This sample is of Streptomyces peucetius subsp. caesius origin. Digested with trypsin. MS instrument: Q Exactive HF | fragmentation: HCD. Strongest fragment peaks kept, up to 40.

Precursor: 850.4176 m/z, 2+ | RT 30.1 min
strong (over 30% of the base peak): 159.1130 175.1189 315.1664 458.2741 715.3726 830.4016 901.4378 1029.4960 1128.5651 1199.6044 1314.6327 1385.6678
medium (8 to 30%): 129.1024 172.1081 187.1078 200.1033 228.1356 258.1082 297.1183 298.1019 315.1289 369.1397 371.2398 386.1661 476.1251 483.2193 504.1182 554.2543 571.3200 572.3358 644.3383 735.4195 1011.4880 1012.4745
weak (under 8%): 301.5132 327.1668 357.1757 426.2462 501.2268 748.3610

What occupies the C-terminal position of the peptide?
Arginine, written R.

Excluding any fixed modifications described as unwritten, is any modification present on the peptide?
Negative.

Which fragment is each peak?
  175.1189 y1+
  371.2398 y3+
  458.2741 y4+
  644.3383 y6+
  715.3726 y7+
  830.4016 y8+
  901.4378 y9+
  1029.4960 y10+
  1128.5651 y11+
  1199.6044 y12+
  1314.6327 y13+
  1385.6678 y14+
  187.1078 b2+
  315.1664 b3+
  501.2268 b5+
  1011.4880 y10-H2O+
  1012.4745 y10-NH3+
  748.3610 y15-H2O++
  483.2193 b5-H2O+
  554.2543 b6-H2O+
  159.1130 a2+
  172.1081 int(QA-CO)
  200.1033 int(QA)
  228.1356 int(VQ)
  258.1082 int(ADA)
  315.1289 int(QAD)
  357.1757 int(ADAV)
  386.1661 int(QADA)

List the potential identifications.
SVQADAVQADAGESPVR
ID confidence: 99%

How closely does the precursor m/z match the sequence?
Error in ppm: +2.0 (calculated m/z 850.4159).

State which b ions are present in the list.
b2, b3 and b5.

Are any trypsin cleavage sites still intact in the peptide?
No.

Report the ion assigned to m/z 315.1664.
That's b3+ at m/z 315.1664, in other words the first 3 residues (SVQ), charge 1+.